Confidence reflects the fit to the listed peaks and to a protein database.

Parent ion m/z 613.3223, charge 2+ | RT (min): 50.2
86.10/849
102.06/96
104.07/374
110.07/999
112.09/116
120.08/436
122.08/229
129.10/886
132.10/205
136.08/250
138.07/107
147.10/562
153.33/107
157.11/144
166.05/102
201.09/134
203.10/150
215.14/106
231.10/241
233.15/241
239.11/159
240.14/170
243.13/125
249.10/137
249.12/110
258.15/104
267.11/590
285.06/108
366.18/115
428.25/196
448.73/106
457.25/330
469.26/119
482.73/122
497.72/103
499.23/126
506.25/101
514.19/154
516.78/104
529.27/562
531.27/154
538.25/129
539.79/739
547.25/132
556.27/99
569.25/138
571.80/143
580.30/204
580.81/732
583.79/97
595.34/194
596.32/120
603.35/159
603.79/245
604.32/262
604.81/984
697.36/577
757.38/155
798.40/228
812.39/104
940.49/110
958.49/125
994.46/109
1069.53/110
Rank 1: REKDVERFF
Conf.: 0.99
Elemental formula: C55H84N16O16 | Theoretical neutral mass: 1224.6251 Da | Precursor mass error: +4.0 ppm | Matched intensity: 25% | Protein match: Serine/arginine-rich splicing factor 5 (SRSF5, Q13243) | Location: 16-24 | Organism: Homo sapiens | Residues the ladder does not order: V5-E6
Peak labels: 102.06 (E immonium), 112.09 (R-NH3 immonium), 120.08 (F immonium), 448.73 (b7-NH3²⁺), 457.25 (b7²⁺), 469.26 (y3), 529.27 (b4), 604.32 (parent-H2O²⁺), 604.81 (parent-NH3²⁺), 697.36 (y5), 757.38 (b6), 812.39 (y6), 940.49 (y7), 1069.53 (y8)

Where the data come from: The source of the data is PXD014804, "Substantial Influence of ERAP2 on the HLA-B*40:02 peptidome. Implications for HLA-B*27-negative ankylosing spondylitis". The sample analysed here came from Homo sapiens. The samples were not digested with a protease. Recorded with HCD fragmentation (instrument: Q Exactive).